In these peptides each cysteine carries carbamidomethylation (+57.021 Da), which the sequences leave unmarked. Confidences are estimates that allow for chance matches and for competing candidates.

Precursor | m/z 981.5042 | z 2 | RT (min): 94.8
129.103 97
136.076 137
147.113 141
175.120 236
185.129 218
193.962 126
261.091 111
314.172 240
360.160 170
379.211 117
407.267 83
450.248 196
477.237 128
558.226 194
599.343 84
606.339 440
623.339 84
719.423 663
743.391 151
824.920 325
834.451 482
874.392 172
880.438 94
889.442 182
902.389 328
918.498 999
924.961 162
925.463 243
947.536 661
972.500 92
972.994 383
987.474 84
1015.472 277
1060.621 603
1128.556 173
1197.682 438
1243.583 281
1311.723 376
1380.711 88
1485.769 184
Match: [Carbamyl]-IAEYMNHLIDIGVAGFR
Match confidence: 0.99
Other possibilities: -
Mods: carbamylation on the N-terminus
Theoretical neutral mass: 1960.9829 Da
Share of listed intensity explained: 62%
Backbone bonds with an ion: 10 of 16
Order not shown by the fragments: I1-M5, G12-V13, G15-F16
Peak identities:
y1	175.120
y3	379.211
y4	450.248
y6	606.339
y7	719.423
y8	834.451
y9	947.536
y10	1060.621
y11	1197.682
y11++	599.343
y12	1311.723
b7	902.389
b8	1015.472
b9	1128.556
b10	1243.583
a1	129.103
a7	874.392
a8	987.474
precursor-H2O++	972.500
precursor-NH3++	972.994
imm(Y)	136.076

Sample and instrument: In terms of species, the sample is from Homo sapiens. Sample conditions: material: saliva; clinical group: healthy; fraction: 8. Enzyme: trypsin. Precursors were fragmented using HCD.